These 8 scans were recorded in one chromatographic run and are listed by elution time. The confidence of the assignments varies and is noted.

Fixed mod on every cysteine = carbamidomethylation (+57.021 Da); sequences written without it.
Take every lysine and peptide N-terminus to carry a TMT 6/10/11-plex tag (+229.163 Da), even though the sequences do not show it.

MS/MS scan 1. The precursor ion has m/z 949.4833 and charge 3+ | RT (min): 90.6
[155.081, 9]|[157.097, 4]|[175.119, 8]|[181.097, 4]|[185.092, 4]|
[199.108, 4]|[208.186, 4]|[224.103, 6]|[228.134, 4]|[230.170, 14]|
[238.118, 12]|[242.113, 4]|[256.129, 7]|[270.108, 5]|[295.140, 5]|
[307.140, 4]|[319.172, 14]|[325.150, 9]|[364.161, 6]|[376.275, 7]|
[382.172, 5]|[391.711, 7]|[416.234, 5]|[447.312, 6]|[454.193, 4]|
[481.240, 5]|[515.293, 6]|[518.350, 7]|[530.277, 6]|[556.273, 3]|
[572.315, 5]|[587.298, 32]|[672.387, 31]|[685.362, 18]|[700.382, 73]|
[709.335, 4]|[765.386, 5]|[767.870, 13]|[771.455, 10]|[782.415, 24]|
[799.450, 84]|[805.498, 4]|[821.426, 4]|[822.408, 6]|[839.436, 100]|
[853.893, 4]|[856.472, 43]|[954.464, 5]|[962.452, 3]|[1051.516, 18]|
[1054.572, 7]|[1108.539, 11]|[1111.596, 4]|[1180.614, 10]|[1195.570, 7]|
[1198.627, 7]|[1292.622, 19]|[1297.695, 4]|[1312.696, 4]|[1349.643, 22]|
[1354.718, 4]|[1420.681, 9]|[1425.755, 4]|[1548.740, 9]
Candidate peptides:
#1 SYNDRNPETLN(deam)GDATYSSLAAK [55%]
#2 SYNDRN(deam)PETLNGDATYSSLAAK [10%]
Same sequence; the site is what is uncertain.
Peaks accounted for, taking the likeliest candidate: [(230.170, "tag ion"), (767.870, "b11^2"), (376.275, "y1"), (518.350, "y3"), (447.312, "y2"), (481.240, "b6-H2O^2"), (821.426, "y14^2"), (1312.696, "y11"), (853.893, "b13^2"), (805.498, "y6"), (709.335, "b4"), (962.452, "b6-NH3")]

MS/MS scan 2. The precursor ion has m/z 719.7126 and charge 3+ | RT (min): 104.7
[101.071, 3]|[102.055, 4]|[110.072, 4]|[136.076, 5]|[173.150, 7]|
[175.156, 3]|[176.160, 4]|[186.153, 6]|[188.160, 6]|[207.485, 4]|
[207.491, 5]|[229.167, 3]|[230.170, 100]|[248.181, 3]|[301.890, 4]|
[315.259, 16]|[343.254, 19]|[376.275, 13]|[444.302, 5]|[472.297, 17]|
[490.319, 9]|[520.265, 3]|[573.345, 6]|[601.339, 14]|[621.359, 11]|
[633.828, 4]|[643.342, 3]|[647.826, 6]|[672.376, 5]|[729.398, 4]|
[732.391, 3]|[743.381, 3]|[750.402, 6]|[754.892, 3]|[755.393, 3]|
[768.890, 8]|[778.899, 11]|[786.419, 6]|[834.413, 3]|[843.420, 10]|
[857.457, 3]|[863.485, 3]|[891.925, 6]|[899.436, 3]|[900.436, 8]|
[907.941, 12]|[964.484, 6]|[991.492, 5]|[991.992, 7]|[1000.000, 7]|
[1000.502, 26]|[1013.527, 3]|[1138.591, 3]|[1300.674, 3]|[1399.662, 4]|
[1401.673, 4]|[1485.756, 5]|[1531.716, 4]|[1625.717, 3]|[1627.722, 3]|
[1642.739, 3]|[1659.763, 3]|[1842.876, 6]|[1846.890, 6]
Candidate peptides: unidentified

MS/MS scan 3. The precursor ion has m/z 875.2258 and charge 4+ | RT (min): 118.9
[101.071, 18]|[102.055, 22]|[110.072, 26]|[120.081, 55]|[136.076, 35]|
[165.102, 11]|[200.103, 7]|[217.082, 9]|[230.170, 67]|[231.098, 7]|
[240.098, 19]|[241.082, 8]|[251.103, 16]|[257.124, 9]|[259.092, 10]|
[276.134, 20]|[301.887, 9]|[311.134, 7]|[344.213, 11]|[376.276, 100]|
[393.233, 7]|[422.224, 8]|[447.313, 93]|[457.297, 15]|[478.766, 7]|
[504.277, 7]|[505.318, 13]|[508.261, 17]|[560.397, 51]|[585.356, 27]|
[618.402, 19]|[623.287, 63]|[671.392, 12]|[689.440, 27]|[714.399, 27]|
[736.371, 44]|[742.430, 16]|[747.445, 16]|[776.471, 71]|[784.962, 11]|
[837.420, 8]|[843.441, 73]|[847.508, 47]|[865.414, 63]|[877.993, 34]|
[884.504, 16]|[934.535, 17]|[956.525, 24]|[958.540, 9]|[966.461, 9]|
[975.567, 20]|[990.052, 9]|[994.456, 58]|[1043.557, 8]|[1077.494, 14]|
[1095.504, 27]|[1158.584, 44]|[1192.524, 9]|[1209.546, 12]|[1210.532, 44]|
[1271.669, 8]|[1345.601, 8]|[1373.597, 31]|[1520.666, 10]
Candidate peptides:
#1 NLQEEISDLTEQLGEGGKNVHELEK at M+1 [99%]
PTMs: only the fixed ones
Calculated mass: 3495.8665 Da
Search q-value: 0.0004
Protein: Myosin-6 (Myh6, Q02566)
Peaks accounted for: [(376.276, "y1"), (843.441, "b5"), (230.170, "tag ion"), (1158.584, "b8"), (877.993, "y12^2"), (714.399, "b4"), (585.356, "b3"), (110.072, "imm H"), (956.525, "b6"), (102.055, "imm E"), (618.402, "y3"), (101.071, "imm Q"), (934.535, "y13^2"), (747.445, "y4"), (884.504, "y5"), (457.297, "b2"), (505.318, "y2"), (784.962, "y10^2"), (344.213, "b1"), (990.052, "y14-NH3^2"), (1043.557, "b7"), (1271.669, "b9")]

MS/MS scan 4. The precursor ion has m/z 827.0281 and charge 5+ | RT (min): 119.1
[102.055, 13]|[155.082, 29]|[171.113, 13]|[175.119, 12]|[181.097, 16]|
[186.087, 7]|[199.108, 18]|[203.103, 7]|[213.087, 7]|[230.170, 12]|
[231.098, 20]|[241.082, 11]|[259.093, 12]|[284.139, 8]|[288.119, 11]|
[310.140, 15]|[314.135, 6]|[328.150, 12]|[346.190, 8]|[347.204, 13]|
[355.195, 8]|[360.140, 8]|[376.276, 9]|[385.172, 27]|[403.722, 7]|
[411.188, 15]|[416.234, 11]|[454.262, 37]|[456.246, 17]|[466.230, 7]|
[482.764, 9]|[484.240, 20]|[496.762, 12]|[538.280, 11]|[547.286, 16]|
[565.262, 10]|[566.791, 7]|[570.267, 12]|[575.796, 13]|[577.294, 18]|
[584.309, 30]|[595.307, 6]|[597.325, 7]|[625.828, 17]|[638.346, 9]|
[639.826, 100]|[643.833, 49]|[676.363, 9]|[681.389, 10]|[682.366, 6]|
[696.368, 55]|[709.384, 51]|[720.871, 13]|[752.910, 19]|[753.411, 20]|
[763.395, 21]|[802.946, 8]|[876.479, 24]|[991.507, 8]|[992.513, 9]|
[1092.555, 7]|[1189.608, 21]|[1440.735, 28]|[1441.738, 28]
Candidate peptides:
#1 SHPSAPWTGQIIVTEEEPTEGVIPGPPTDLSVTEATR at M+3 [99%]
PTMs: only the fixed ones
Calculated mass: 4127.0902 Da
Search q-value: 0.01
Protein: Myomesin-1 (Myom1, Q62234)
Peaks accounted for: [(639.826, "b10^2"), (696.368, "b11^2"), (709.384, "b5"), (643.833, "y12^2"), (454.262, "b2"), (155.082, "internal PG"), (1441.738, "y14 isotope"), (1440.735, "y14"), (385.172, "internal PTEG"), (876.479, "y8"), (763.395, "y7"), (1189.608, "y11"), (231.098, "internal TE"), (753.411, "b12^2 isotope"), (484.240, "internal PTEGV"), (752.910, "b12^2"), (577.294, "y5"), (199.108, "internal PT"), (547.286, "b8^2"), (181.097, "internal PT-H2O"), (411.188, "internal PPTD"), (310.140, "internal EPT-H2O"), (575.796, "b9^2"), (171.113, "internal PT-CO"), (720.871, "y14^2"), (102.055, "imm E"), (347.204, "y3"), (328.150, "internal EPT"), (259.093, "internal EE"), (496.762, "b7^2"), (230.170, "tag ion"), (570.267, "internal PWTGQ"), (175.119, "y1"), (538.280, "b8-H2O^2"), (241.082, "internal EE-H2O"), (288.119, "internal TEG"), (681.389, "a5"), (565.262, "internal PGPPTD"), (992.513, "b7"), (638.346, "b4"), (676.363, "y6"), (346.190, "b5-H2O^2"), (284.139, "internal PW"), (360.140, "internal TEE"), (355.195, "b5^2"), (991.507, "y9"), (186.087, "internal GQ"), (597.325, "internal PTEGVI"), (566.791, "b9-H2O^2"), (403.722, "b6^2"), (203.103, "internal TE-CO"), (213.087, "internal TE-H2O"), (1092.555, "y10"), (314.135, "internal PTD"), (595.307, "y11^2")]

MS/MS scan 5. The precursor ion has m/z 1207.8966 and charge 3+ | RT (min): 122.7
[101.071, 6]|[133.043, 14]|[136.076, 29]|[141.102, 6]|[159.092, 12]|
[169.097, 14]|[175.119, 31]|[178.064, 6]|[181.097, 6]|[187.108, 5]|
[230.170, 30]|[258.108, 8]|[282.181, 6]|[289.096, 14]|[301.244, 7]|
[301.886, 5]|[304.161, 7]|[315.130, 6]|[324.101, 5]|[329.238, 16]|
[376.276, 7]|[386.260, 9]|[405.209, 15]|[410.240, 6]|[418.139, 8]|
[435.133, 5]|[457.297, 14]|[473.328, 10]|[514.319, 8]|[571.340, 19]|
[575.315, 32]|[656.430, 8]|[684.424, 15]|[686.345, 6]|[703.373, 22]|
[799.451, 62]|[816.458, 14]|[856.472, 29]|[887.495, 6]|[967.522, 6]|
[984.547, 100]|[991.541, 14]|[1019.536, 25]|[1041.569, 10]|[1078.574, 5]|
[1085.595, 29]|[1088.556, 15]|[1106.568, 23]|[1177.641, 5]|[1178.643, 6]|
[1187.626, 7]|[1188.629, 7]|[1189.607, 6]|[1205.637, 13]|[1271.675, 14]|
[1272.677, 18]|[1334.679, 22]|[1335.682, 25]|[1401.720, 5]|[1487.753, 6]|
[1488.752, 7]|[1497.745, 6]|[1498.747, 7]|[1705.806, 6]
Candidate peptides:
#1 VGAGGLDGYSVEYCQEGCSEWTPALQGLTER at M+3 [95%]
PTMs: only the fixed ones
Calculated mass: 3617.6606 Da
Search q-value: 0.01
Protein: Myosin-binding protein C, cardiac-type (Mybpc3, O70468)
Peaks accounted for: [(984.547, "y9"), (799.451, "b7"), (575.315, "y5"), (175.119, "y1"), (230.170, "tag ion"), (136.076, "imm Y"), (1085.595, "y10"), (856.472, "b8"), (1019.536, "b9"), (1335.682, "b12 isotope"), (1106.568, "b10"), (703.373, "y6"), (1334.679, "b12"), (571.340, "b5"), (1272.677, "y11 isotope"), (329.238, "b1"), (1088.556, "b10-H2O"), (405.209, "y3"), (684.424, "b6"), (991.541, "a9"), (1271.675, "y11"), (169.097, "internal PA"), (816.458, "y7"), (133.043, "imm C(cam)"), (457.297, "b3"), (289.096, "internal CQ"), (1205.637, "b11"), (159.092, "imm W"), (386.260, "b2"), (514.319, "b4"), (656.430, "a6"), (258.108, "internal QE"), (418.139, "internal CQE"), (1188.629, "b11-H2O isotope"), (304.161, "y2"), (1498.747, "b13 isotope"), (1488.752, "y13 isotope"), (301.244, "a1"), (1187.626, "b11-H2O"), (141.102, "internal PA-CO"), (967.522, "y9-NH3"), (410.240, "internal PALQ"), (887.495, "y8"), (1178.643, "a11 isotope"), (282.181, "internal PAL"), (315.130, "internal QEG"), (1497.745, "b13"), (1487.753, "y13"), (101.071, "imm Q"), (686.345, "y6-NH3"), (324.101, "internal YC"), (1177.641, "a11"), (1078.574, "a10"), (187.108, "internal SV")]

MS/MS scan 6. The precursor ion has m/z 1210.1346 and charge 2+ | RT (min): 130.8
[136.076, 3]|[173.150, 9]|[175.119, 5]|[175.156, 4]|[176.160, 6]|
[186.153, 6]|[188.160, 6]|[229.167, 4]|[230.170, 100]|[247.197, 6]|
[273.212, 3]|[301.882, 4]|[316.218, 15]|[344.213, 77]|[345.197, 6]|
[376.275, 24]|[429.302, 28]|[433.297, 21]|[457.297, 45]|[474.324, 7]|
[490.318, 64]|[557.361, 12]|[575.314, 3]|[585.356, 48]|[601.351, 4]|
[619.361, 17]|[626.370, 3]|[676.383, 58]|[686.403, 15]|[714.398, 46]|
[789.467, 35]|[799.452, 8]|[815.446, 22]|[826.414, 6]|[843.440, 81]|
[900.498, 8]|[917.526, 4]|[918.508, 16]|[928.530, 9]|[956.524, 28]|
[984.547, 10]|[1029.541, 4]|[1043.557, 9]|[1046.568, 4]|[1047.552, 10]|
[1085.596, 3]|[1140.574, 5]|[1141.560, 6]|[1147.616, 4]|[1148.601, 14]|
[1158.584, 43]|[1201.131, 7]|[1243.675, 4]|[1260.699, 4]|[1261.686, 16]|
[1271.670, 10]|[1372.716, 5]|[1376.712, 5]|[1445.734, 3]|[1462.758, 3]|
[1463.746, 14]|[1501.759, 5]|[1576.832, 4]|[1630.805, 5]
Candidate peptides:
#1 NLQEEISDLTEQ(deam)LGEGGK [99%]
PTMs: deamidation on Q12
Calculated mass: 2418.2532 Da
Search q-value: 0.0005
Protein: Myosin-6 (Myh6, Q02566)
Peaks accounted for: [(230.170, "tag ion"), (843.440, "b5"), (344.213, "b1"), (490.318, "y3"), (676.383, "y5"), (585.356, "b3"), (714.398, "b4"), (457.297, "b2"), (1158.584, "b8"), (789.467, "y6"), (429.302, "a2"), (956.524, "b6"), (376.275, "y1"), (815.446, "a5"), (433.297, "y2"), (619.361, "y4"), (918.508, "y7"), (1261.686, "y10"), (316.218, "a1"), (686.403, "a4"), (1463.746, "y12"), (1148.601, "y9"), (557.361, "a3"), (1271.670, "b9"), (1047.552, "y8"), (1043.557, "b7"), (928.530, "a6"), (900.498, "y7-H2O"), (1201.131, "p-H2O^2"), (826.414, "b5-NH3"), (1141.560, "b8-NH3"), (1630.805, "b12"), (1376.712, "y11"), (1372.716, "b10"), (1140.574, "b8-H2O"), (1501.759, "b11"), (601.351, "y4-H2O"), (1576.832, "y13"), (1243.675, "y10-H2O"), (1029.541, "y8-H2O"), (1445.734, "y12-H2O")]

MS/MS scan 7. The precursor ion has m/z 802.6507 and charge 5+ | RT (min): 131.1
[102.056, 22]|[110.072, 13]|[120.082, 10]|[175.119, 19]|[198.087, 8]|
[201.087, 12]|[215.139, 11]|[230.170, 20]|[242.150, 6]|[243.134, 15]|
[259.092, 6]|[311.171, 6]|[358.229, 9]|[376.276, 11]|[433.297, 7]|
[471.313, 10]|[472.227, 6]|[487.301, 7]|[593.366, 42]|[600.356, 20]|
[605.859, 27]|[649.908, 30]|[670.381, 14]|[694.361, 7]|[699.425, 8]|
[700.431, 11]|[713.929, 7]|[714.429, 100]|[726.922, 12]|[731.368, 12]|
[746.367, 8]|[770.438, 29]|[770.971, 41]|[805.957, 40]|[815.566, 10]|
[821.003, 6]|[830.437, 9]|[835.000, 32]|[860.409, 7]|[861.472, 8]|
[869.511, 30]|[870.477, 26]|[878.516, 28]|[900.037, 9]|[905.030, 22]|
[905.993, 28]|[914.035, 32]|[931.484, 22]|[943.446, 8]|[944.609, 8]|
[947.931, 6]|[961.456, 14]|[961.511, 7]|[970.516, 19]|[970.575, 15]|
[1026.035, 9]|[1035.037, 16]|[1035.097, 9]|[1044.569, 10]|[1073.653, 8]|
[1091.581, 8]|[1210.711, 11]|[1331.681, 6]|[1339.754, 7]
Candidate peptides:
#1 QLEVEKLELQSALEEAEASLEHEEGKILR at M+1 [99%]
PTMs: only the fixed ones
Calculated mass: 4007.2035 Da
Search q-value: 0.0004
Protein: Myosin-6 (Myh6, Q02566)
Peaks accounted for: [(714.429, "b8^2"), (593.366, "b6^2"), (770.971, "b9^2"), (805.957, "y12^2"), (835.000, "b10^2"), (914.035, "b12^2"), (869.511, "b11-H2O^2"), (649.908, "b7^2"), (770.438, "y11^2"), (878.516, "b11^2"), (905.993, "y14^2"), (605.859, "y8^2"), (870.477, "y13^2"), (102.056, "imm E"), (905.030, "b12-H2O^2"), (230.170, "tag ion"), (600.356, "b3"), (175.119, "y1"), (970.516, "y15^2"), (1035.037, "y16^2"), (243.134, "internal LE"), (970.575, "b13^2"), (670.381, "y9^2"), (110.072, "imm H"), (726.922, "y10^2"), (201.087, "internal EA"), (700.431, "b4 isotope"), (1210.711, "y8"), (215.139, "internal LE-CO"), (471.313, "b2"), (815.566, "y5"), (358.229, "b1"), (1035.097, "b14^2"), (1026.035, "y16-H2O^2"), (1091.581, "y17^2"), (699.425, "b4"), (1073.653, "y7"), (861.472, "y13-H2O^2"), (944.609, "y6"), (1339.754, "y9"), (961.511, "y15-H2O^2"), (259.092, "internal EE"), (242.150, "internal LQ")]

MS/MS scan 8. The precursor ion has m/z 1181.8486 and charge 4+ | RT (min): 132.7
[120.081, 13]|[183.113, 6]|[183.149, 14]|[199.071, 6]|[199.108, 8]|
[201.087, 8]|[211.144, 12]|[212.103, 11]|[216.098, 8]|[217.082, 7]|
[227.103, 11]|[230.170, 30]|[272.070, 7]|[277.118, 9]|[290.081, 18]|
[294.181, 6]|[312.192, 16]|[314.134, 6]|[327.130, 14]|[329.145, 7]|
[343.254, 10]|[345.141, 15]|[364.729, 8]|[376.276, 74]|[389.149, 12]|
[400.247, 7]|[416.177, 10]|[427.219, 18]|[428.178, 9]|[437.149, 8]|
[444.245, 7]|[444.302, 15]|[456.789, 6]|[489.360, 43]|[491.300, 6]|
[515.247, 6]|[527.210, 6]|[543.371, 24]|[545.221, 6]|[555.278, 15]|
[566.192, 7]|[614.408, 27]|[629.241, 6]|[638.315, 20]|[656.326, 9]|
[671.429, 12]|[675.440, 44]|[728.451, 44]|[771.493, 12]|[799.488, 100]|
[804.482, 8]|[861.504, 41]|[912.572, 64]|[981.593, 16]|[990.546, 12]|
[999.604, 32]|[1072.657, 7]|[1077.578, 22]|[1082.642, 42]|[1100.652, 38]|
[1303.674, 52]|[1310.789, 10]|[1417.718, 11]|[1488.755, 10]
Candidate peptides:
#1 LTVAGGAISTPLTDQTVAESQEAVFECEVANPESEGEWLK at M+3 [98%]
PTMs: only the fixed ones
Calculated mass: 4720.3471 Da
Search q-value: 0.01
Protein: Titin (Ttn, A2ASS6)
Peaks accounted for: [(799.488, "b7"), (376.276, "y1"), (912.572, "b8"), (1303.674, "y9"), (728.451, "b6"), (675.440, "y3"), (489.360, "y2"), (1082.642, "b10-H2O"), (861.504, "y5"), (1100.652, "b10"), (999.604, "b9"), (230.170, "tag ion"), (614.408, "b4"), (543.371, "b3"), (1077.578, "y7"), (290.081, "internal EC"), (427.219, "internal PLTD"), (981.593, "b9-H2O"), (312.192, "internal TPL"), (555.278, "internal PLTDQ"), (444.302, "b2"), (345.141, "internal TDQ"), (327.130, "internal TDQ-H2O"), (183.149, "internal PL-CO"), (120.081, "imm F"), (671.429, "b5"), (211.144, "internal PL"), (389.149, "internal CEV"), (990.546, "y6"), (771.493, "a7"), (227.103, "internal PE"), (1417.718, "y10"), (212.103, "internal NP"), (1310.789, "b12"), (343.254, "b1"), (1488.755, "y11"), (416.177, "internal AESQ"), (277.118, "internal FE"), (656.326, "internal PLTDQT"), (428.178, "internal NPES"), (216.098, "internal SQ"), (201.087, "internal AE"), (804.482, "y4"), (437.149, "internal FEC"), (199.108, "internal TP"), (272.070, "internal EC-H2O"), (329.145, "internal QEA"), (566.192, "internal FECE"), (1072.657, "a10"), (217.082, "internal TD"), (199.071, "internal TD-H2O"), (294.181, "internal TPL-H2O"), (314.134, "internal PES"), (629.241, "internal PESEGE")]

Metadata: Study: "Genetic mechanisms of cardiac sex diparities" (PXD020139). Biological source: Mus musculus. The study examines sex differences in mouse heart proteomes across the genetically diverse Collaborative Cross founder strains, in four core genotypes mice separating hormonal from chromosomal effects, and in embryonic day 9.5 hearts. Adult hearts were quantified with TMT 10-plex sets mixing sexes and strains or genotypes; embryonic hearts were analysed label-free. Sample details: material: heart; mixed conditions: sexes and strains or genotypes in one TMT set; fraction: 3. Proteolysis: trypsin. Instrument used: Q Exactive HF. Fragmentation used: HCD.